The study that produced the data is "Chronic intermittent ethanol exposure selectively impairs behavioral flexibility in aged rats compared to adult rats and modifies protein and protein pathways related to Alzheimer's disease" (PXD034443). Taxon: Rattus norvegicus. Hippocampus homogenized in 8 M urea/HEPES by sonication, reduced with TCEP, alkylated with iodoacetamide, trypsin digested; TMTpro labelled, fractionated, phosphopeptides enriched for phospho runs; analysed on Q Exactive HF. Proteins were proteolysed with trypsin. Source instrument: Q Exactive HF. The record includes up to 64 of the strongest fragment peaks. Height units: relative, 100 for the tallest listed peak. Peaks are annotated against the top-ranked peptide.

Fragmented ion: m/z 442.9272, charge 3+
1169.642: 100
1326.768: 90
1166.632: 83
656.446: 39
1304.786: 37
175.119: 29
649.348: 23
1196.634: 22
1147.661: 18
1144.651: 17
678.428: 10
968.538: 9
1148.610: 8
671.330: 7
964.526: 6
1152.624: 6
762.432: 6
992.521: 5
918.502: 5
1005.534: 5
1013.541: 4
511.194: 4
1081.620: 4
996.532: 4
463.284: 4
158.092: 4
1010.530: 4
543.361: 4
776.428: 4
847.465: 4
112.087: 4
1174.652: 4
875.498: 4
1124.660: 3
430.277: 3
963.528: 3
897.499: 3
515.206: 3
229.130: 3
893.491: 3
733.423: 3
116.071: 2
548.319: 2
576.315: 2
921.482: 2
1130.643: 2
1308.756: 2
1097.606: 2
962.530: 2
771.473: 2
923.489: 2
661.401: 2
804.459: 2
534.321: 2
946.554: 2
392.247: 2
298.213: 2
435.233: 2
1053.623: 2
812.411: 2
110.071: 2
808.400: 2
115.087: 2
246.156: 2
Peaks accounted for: [(1326.768, "precursor"), (656.446, "y(6)"), (175.119, "y(1)"), (968.538, "b(7)"), (671.330, "b(4)"), (918.502, "y(9)-NH3"), (1081.620, "b(8)"), (463.284, "b(2)"), (158.092, "y(1)-NH3"), (543.361, "y(5)"), (776.428, "y(7)-NH3"), (847.465, "y(8)-NH3"), (112.087, "immonium R-NH3"), (430.277, "y(4)"), (897.499, "b(6)"), (229.130, "y(2)-NH3"), (534.321, "b(3)"), (392.247, "b(1)"), (1053.623, "a(8)"), (246.156, "y(2)")]
Top hit: [TMTpro]-SAADIIALAR and a sodium ion in place of a proton (+21.982 Da), position not fixed by the fragments (strong)
Protein match: Dihydropyrimidinase-related protein 1 (Crmp1, Q62950)